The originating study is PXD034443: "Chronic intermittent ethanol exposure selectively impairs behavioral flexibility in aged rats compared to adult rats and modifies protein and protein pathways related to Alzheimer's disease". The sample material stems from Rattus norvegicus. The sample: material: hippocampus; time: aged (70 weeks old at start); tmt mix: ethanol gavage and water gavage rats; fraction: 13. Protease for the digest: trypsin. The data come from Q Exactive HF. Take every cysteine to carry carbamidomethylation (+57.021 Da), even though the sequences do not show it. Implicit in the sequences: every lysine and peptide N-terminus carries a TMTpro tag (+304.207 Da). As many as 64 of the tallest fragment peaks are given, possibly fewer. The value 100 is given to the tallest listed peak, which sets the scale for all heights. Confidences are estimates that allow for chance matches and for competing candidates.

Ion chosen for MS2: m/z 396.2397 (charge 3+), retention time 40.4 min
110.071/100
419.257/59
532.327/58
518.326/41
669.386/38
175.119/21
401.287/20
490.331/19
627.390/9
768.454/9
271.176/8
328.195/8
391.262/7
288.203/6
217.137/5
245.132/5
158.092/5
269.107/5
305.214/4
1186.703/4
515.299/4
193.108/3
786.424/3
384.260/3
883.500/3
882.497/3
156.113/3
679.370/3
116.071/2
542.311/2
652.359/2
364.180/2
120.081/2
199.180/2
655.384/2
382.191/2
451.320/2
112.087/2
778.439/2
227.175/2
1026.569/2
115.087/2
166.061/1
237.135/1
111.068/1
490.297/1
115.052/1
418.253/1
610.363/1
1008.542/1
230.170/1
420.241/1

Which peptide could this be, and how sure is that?
NVHMLLR (prob. 0.99)

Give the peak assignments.
immonium H: 110.071
immonium R-NH3: 112.087
y_1-NH3: 158.092
y_1: 175.119
internal-LL-CO: 199.180
internal-ML-CO: 217.137
internal-LL: 227.175
internal-VH: 237.135
internal-ML: 245.132
internal-HM: 269.107
y_2-NH3: 271.176
y_2: 288.203
tag ion: 305.214
b_3++: 328.195
internal-HML: 382.191
y_3-NH3: 384.260
a_1: 391.262
y_3: 401.287
b_1: 419.257
a_2: 490.331
y_4-NH3: 515.299
b_2: 518.326
y_4: 532.327
a_3: 627.390
y_5-NH3: 652.359
b_3: 655.384
y_5: 669.386
y_6: 768.454
b_4: 786.424
precursor: 1186.703

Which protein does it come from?
Trafficking protein particle complex subunit 10 (Trappc10, F1MAQ4), residues 698 to 704; number of other genes with the same peptide: 1.

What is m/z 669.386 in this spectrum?
m/z 669.386 is y_5: the last 5 residues (HMLLR), charge 1+.

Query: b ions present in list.
b1, b2, b3 and b4.